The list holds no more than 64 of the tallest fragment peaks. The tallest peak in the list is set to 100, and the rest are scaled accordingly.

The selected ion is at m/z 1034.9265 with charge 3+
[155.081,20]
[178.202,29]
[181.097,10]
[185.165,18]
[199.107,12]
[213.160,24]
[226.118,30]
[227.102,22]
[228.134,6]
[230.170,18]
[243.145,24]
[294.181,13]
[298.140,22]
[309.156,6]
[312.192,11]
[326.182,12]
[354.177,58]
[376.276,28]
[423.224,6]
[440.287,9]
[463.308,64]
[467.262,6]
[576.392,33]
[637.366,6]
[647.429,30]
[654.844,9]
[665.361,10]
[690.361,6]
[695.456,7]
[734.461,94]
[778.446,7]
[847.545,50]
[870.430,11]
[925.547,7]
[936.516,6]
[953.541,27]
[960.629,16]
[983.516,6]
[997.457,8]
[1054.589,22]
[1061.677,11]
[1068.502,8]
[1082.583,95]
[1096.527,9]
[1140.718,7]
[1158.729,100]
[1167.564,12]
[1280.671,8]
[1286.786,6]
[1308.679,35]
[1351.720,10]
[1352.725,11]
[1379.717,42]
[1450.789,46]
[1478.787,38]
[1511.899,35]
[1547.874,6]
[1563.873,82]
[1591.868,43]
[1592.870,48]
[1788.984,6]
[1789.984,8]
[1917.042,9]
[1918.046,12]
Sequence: VLVQVREEEPEAVLPGAQPTLISAISK(tmt), probability 0.99
Modifications: a TMT 6/10/11-plex tag on K27
Cleavages seen: 19 of 26
From protein: Fatty acid synthase (Fasn, P19096)
Species: Mus musculus
Precursor neutral mass: 3101.758 Da
Assigned peaks: 155.081 int. PG, 181.097 int. PT-H2O, 185.165 a2, 199.107 int. PT, 213.160 b2, 226.118 int. QP, 227.102 int. EP, 228.134 int. VQ, 230.170 cleaved tag, 294.181 int. PTL-H2O, 298.140 int. PEA, 312.192 int. PTL, 354.177 int. PGAQ, 376.276 y1, 440.287 b4, 463.308 y2, 576.392 y3, 647.429 y4, 654.844 b11 2+, 690.361 b12 2+, 695.456 b6, 734.461 y5, 847.545 y6, 925.547 a8, 936.516 b8-NH3, 953.541 b8, 960.629 y7, 1054.589 a9, 1061.677 y8, 1082.583 b9, 1140.718 y9-H2O, 1158.729 y9, 1286.786 y10, 1308.679 b11, 1351.720 a12, 1352.725 a12 M+1, 1379.717 b12, 1450.789 a13, 1478.787 b13, 1511.899 y13, 1563.873 a14, 1591.868 b14, 1592.870 b14 M+1

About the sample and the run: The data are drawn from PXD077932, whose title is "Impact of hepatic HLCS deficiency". Origin (species): Mus musculus. Recorded for this sample: run type: fraction series; material: liver; genotype: Hlcs floxed; time: 24 h fasted; tmt mix: eGFP-injected control and iCre-injected Hlcs liver knockout; fraction: 3. Peptides were generated by digestion with trypsin. How were the spectra acquired? On Orbitrap Fusion Lumos, using HCD.